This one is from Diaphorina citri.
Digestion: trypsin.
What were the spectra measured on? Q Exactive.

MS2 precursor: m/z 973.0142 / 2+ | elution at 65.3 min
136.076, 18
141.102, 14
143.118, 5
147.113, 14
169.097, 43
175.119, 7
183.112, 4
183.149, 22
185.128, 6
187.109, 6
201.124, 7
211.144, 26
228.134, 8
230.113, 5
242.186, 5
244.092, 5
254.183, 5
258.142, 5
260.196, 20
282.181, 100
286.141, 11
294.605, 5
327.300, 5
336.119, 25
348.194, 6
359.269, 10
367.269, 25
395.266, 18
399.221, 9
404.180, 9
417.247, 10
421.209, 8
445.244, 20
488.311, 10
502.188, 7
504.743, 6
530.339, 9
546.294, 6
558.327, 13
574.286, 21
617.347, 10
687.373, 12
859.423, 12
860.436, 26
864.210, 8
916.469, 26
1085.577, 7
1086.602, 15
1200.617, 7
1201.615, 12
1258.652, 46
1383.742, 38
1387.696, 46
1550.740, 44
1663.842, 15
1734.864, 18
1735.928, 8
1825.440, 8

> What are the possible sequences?
IPALYEGDLLNEEEVLK
Estimated confidence: 0.99
Runners-up: none found

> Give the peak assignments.
147.11: y1 +K, 260.20: y2 +L, 359.27: y3 +V, 488.31: y4 +E, 617.35: y5 +E, 860.44: y7 +NE, 1086.60: y9 +LL, 1201.62: y10 +D, 1258.65: y11 +G, 1387.70: y12 +E, 1550.74: y13 +Y, 1663.84: y14 +L, 1734.86: y15 +A, 916.47: y16^2 +P, 211.14: b2 +IP, 282.18: b3 +A, 395.27: b4 +L, 558.33: b5 +Y, 687.37: b6 +E, 859.42: b8 +GD, 1085.58: b10 +LL, 242.19: y2-H2O, 183.15: a2, 254.18: a3, 367.27: a4, 141.10: PA-CO internal, 169.10: PA internal, 185.13: AL internal, 228.13: LN internal, 244.09: NE internal, 286.14: GDL internal, 348.19: ALY internal, 399.22: GDLL internal, 445.24: PALY internal, 574.29: PALYE internal, 136.08: imm Y

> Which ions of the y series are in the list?
y1, y2, y3, y4, y5, y7, y9, y10, y11, y12, y13, y14, y15 and y16.

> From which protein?
Uncharacterized protein LOC103525042 (LOC103525042, A0A1S4ET08), residues 282 to 298.

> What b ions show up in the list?
b2, b3, b4, b5, b6, b8 and b10.